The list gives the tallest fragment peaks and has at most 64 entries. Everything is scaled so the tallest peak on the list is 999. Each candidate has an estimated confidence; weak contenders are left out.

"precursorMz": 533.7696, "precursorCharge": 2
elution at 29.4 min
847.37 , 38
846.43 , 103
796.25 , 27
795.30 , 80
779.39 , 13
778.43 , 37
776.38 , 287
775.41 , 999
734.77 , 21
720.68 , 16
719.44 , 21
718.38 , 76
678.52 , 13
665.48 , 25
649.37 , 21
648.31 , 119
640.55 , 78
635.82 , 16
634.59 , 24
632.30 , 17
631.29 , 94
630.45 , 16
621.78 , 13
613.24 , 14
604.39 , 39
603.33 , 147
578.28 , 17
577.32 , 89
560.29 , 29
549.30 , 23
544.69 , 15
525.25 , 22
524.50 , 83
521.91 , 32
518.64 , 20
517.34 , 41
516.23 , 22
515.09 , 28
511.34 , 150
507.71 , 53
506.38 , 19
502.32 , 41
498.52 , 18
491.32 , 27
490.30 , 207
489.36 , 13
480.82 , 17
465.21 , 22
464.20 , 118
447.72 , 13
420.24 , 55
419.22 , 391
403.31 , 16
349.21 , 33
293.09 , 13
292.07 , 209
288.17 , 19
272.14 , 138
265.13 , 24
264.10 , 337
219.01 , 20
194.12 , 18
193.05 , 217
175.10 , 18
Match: (+57.02)-YAGDLAFPR
Confidence: fair
Precursor neutral mass: 1065.525 Da
Peak labels:
m/z 175.10: y1
m/z 272.14: y2
m/z 419.22: y3
m/z 490.30: y4
m/z 603.33: y5
m/z 718.38: y6
m/z 775.41: y7
m/z 846.43: y8
m/z 292.07: b2
m/z 349.21: b3
m/z 464.20: b4
m/z 577.32: b5
m/z 648.31: b6
m/z 795.30: b7
m/z 631.29: b6-NH3
m/z 193.05: a1
m/z 264.10: a2
m/z 549.30: a5
m/z 524.50: parent-H2O^2+
m/z 420.24: y3 iso1
m/z 465.21: b4 iso1
m/z 491.32: y4 iso1
m/z 578.28: b5 iso1
m/z 604.39: y5 iso1
m/z 632.30: b6-NH3 iso1
m/z 649.37: b6 iso1
m/z 719.44: y6 iso1
m/z 776.38: y7 iso1
m/z 796.25: b7 iso1
m/z 847.37: y8 iso1

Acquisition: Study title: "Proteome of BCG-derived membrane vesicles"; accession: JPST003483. Origin (species): Mycobacterium tuberculosis variant bovis BCG. The proteomes of membrane vesicles (extracellular vesicles) from Mycobacterium bovis BCG were compared between two culture conditions: static culture in Sauton's medium, used for vaccine production, and planktonic culture in Mueller-Hinton II broth. Two samples came from each condition. Experimental condition: strain: BCG; material: membrane vesicles; extract: SDS-PAGE in-gel tryptic digest. Enzyme used for proteolysis: trypsin. The instrument used was LTQ Orbitrap Velos Pro. Fragment tolerance: 0.5 m/z.